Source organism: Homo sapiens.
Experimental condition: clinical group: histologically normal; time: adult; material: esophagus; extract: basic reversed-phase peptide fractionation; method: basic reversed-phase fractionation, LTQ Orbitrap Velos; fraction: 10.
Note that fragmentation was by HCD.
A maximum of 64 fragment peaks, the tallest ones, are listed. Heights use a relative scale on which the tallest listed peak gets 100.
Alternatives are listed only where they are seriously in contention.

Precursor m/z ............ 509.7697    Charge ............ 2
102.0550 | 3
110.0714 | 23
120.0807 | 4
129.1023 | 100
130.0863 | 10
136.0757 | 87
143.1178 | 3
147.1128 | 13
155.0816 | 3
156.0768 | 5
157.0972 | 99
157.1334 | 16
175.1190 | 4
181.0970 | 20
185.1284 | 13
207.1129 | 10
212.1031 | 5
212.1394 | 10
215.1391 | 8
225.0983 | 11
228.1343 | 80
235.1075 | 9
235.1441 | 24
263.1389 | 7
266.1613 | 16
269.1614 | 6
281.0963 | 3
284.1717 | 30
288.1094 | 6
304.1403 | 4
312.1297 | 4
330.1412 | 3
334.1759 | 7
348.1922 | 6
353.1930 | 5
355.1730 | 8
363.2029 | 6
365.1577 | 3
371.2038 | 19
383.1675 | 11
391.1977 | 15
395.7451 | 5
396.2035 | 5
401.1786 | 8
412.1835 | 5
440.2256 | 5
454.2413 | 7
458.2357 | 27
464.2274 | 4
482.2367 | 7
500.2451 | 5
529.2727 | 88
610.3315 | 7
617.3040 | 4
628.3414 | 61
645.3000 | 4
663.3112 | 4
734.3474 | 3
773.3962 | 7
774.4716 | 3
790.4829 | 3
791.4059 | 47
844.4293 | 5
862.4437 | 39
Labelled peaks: 110.0714 is imm H, 129.1023 is a1, 130.0863 is y1-NH3, 136.0757 is imm Y, 147.1128 is y1, 157.0972 is b1, 207.1129 is internal AY-CO, 225.0983 is internal SH, 228.1343 is b2, 235.1075 is internal AY, 235.1441 is internal YV-CO, 263.1389 is internal YV, 266.1613 is y2-H2O, 284.1717 is y2, 312.1297 is internal SSH, 334.1759 is internal AYV, 353.1930 is y3-H2O, 363.2029 is a3, 371.2038 is y3, 383.1675 is internal ASSH, 391.1977 is b3, 396.2035 is y7(2+), 440.2256 is y4-H2O, 458.2357 is y4, 529.2727 is y5, 610.3315 is y6-H2O, 628.3414 is y6, 773.3962 is y7-H2O, 791.4059 is y7, 844.4293 is y8-H2O, 862.4437 is y8
Assignment: [+43.0058]-LAYVASSHK
ID confidence: 0.99
Alternatives: none close
Chemical formula: C45H71N13O14; Monoisotopic mass: 1017.5243 Da; Error: +0.5 ppm; Matched intensity: 82%; Protein's organism: Homo sapiens; Observed mass: 1017.525 Da